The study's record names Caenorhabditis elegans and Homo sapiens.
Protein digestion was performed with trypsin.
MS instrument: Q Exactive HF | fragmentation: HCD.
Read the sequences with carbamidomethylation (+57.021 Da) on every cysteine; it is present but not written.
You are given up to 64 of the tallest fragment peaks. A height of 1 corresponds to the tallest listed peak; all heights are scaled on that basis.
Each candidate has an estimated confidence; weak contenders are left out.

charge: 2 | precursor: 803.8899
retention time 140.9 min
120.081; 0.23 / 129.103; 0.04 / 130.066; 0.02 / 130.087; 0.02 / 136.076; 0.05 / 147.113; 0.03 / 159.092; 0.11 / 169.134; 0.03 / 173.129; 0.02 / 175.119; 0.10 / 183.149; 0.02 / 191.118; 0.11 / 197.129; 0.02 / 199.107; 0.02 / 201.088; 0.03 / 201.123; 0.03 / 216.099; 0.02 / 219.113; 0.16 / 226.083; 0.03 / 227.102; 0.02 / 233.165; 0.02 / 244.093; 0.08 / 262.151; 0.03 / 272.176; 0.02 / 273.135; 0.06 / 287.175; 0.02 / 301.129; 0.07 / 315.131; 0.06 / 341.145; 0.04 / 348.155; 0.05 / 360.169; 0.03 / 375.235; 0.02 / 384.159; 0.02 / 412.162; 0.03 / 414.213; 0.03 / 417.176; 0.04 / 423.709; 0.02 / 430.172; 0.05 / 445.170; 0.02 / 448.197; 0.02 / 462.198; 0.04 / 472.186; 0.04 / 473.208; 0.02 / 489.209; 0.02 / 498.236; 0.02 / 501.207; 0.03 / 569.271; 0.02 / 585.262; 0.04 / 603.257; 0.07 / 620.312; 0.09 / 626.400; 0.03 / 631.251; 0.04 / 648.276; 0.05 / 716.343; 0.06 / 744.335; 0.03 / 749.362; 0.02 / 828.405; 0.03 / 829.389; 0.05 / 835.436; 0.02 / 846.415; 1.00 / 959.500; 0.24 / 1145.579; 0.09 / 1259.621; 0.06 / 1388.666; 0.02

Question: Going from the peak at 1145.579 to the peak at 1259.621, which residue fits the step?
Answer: The step is 114.042; asparagine (N) has residue mass 114.043 and matches it.

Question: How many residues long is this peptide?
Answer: Length: 13 residues.

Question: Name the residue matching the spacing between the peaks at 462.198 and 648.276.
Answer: Spacing 186.078 -> tryptophan (W), residue mass 186.079.

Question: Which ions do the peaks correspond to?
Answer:
175.119: y1+
262.151: y2+
375.235: y3+
749.362: y6+
846.415: y7+
423.709: y7++
959.500: y8+
1145.579: y9+
1259.621: y10+
1388.666: y11+
219.113: b2+
348.155: b3+
462.198: b4+
648.276: b5+
828.405: y7-H2O+
829.389: y7-NH3+
445.170: b4-NH3+
631.251: b5-NH3+
744.335: b6-NH3+
191.118: a2+
173.129: int LS-CO
199.107: int PE-CO
201.088: int AE
201.123: int LS
216.099: int EN-CO
226.083: int EN-H2O
227.102: int PE
244.093: int EN
273.135: int NW-CO
301.129: int NW
315.131: int AEN
341.145: int PEN
412.162: int ENW-H2O
414.213: int NWI
430.172: int ENW
472.186: int PENM
501.207: int AENW
120.081: imm F
159.092: imm W

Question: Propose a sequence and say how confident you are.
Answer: FAENWIPENMLSR (secure, 99%)